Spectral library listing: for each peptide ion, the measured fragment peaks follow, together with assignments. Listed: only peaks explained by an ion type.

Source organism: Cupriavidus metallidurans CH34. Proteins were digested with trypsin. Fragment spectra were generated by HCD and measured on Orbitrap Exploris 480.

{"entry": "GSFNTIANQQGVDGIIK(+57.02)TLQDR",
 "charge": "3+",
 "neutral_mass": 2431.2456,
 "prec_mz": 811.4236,
 "mzs": [175.118, 186.087, 216.098, 243.109, 262.118, 274.119, 290.146, 314.146, 363.166, 418.203, 489.208, 490.194, 507.221, 531.287, 550.823, 602.295, 608.340, 632.336, 686.389, 741.397, 741.904, 805.927, 817.451, 871.465, 906.988, 930.535, 1100.643, 1215.669, 1314.735, 1371.759, 1482.802, 1499.809],
 "intensities": [53, 22, 34, 21, 31, 26, 15, 18, 19, 26, 28, 17, 17, 27, 18, 14, 14, 84, 18, 14, 22, 39, 86, 18, 32, 76, 83, 100, 15, 91, 21, 26],
 "ion": ["y1", "internal AN", "internal NT", "internal NQ", "internal FN", "b3-H2O", "y2", "internal ANQ", "internal FNT", "y3", "b5-H2O", "b5-NH3", "b5", "y4", "y9^2", "b6-H2O", "y10^2", "y5", "y12^2", "y13-H2O^2", "y13-NH3^2", "y14-NH3^2", "y6", "y15^2", "y16^2", "y7", "y9", "y10", "y11", "y12", "y13-NH3", "y13"]}
Posterior probability: 90%

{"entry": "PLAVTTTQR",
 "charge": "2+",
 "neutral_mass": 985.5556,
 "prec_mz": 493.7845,
 "mzs": [112.087, 158.092, 175.119, 183.149, 185.129, 211.144, 282.181, 286.150, 303.175, 353.255, 381.251, 387.199, 404.225, 505.273, 589.294, 606.320, 705.389, 758.414, 759.403, 776.425, 889.508],
 "intensities": [3, 3, 17, 87, 4, 44, 30, 6, 2, 4, 2, 4, 3, 7, 2, 38, 34, 4, 3, 100, 42],
 "ion": ["immonium R-NH3", "y1-NH3", "y1", "a2", "internal LA", "b2", "b3", "y2-NH3", "y2", "a4", "b4", "y3-NH3", "y3", "y4", "y5-NH3", "y5", "y6", "y7-H2O", "y7-NH3", "y7", "y8"]}
Posterior probability: 99%

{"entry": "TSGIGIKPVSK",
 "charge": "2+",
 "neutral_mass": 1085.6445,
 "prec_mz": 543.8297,
 "mzs": [129.102, 130.086, 143.118, 147.113, 161.092, 171.076, 171.113, 187.108, 189.087, 228.098, 234.144, 246.108, 325.223, 364.738, 412.254, 430.266, 449.790, 493.304, 558.362, 728.466, 898.576],
 "intensities": [80, 22, 49, 39, 54, 22, 19, 21, 44, 62, 42, 42, 16, 26, 17, 100, 24, 23, 30, 97, 30],
 "ion": ["y1-H2O", "y1-NH3", "internal GI-CO", "y1", "a2", "b2-H2O", "internal GI", "internal VS", "b2", "b3-H2O", "y2", "b3", "internal KPV", "y7^2", "y4-H2O", "y4", "y9^2", "y10^2", "y5", "y7", "y9"]}
Posterior probability: 99%

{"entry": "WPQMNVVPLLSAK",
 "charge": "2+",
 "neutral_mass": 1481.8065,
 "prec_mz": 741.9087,
 "mzs": [159.092, 183.149, 198.124, 211.145, 218.150, 226.118, 256.145, 284.139, 305.182, 324.230, 345.161, 412.199, 418.267, 444.226, 473.219, 515.241, 543.238, 570.272, 628.402, 648.874, 669.344, 727.474, 826.530, 838.394, 855.423, 940.588, 1071.619, 1199.701, 1296.727],
 "intensities": [47, 13, 9, 17, 14, 46, 10, 11, 43, 10, 9, 12, 20, 8, 9, 7, 9, 13, 100, 11, 13, 29, 13, 12, 12, 21, 33, 8, 9],
 "ion": ["immonium W", "internal PL-CO", "internal PQ-CO", "internal PL", "y2", "internal PQ", "a2", "b2", "y3", "internal PLL", "internal MNV", "b3", "y4", "internal MNVV", "internal QMNV", "a4", "b4", "internal PQMNV", "y6", "y12^2", "internal PQMNVV", "y7", "y8", "b7-NH3", "b7", "y9", "y10", "y11", "y12"]}
Posterior probability: 99%